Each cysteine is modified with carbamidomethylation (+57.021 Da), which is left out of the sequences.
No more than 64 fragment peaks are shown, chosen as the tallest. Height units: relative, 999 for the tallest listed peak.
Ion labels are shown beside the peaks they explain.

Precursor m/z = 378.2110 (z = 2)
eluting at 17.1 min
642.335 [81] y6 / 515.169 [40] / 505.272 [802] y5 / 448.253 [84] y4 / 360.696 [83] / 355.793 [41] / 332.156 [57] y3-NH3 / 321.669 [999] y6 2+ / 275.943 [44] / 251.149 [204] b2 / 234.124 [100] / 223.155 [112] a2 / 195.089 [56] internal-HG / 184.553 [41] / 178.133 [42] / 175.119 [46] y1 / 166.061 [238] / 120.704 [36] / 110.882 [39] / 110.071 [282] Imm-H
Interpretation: IHGVSSR
Probability: 98%
Could also be: none found
Modified residues: none
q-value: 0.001
Organism: Saccharomyces cerevisiae
Residues whose order the peaks leave open: V4-S6

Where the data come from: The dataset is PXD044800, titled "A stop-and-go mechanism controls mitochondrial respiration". Source organism: Saccharomyces cerevisiae. Experimental condition: material: mitochondria. Digest: trypsin. MS used: Orbitrap Exploris 480.